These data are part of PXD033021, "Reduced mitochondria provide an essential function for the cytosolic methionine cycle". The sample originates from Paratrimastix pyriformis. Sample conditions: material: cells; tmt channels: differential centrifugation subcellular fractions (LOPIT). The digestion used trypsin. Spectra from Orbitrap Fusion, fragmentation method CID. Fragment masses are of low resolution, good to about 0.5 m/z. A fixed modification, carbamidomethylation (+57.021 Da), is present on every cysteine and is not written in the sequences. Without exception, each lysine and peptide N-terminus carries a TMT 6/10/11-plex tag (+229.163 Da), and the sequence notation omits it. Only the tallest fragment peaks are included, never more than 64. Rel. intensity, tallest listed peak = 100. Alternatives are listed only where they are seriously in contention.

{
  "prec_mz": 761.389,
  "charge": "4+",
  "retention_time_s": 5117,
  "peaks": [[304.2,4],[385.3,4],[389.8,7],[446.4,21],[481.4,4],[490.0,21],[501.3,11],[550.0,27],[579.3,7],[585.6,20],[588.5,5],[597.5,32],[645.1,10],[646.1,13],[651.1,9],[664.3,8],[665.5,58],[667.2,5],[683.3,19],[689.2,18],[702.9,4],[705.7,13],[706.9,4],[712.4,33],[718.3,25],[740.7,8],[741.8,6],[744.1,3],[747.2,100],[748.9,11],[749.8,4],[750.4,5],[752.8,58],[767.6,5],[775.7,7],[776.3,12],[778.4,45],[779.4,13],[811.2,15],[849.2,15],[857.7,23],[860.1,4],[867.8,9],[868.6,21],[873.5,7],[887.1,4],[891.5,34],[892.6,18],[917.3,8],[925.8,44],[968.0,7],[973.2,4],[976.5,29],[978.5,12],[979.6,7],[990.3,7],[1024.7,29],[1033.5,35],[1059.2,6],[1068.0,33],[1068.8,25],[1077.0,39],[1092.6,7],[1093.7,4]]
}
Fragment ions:
ion	m/z
y3 +PLR	385.3
y8²⁺	550.0
y9²⁺ +A	585.6
y10²⁺ +C	665.5
y11²⁺ +Y	747.2
y12²⁺ +Q	811.2
y13²⁺ +N	867.8
y14²⁺ +D	925.8
y15²⁺ +T	976.5
y15³⁺	651.1
y16²⁺ +N	1033.5
y16³⁺	689.2
y17²⁺ +S	1077.0
y17³⁺	718.3
b3 +AEA	501.3
b4 +Y	664.3
b5 +N	778.4
b6 +I	891.5
b6²⁺	446.4
b7 +S	978.5
b7²⁺	490.0
b8 +N	1092.6
b9²⁺ +T	597.5
b12²⁺ +DNQ	776.3
b13²⁺ +Y	857.7
b6-H2O	873.5
b11-H2O²⁺	702.9
b5+i	779.4
b6+i	892.6
b7+i	979.6
b8+i	1093.7
Shortlist:
#1 AEAYNISNTDNQYCAPTTGKPLR (almost certain)
Mods: only the fixed ones
Formula: C125[13C]8H210N34[15N]2O43S
Calculated monoisotopic mass: 3041.5282 Da
Intensity explained: 64%
Bond coverage: 14 of 22
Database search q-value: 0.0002
Protein match: DNA-directed RNA polymerase subunit (PAPYR_4329, A0ABQ8UK52)
Residues: 742-764
Organism: Paratrimastix pyriformis
Observed mass: 3041.527 Da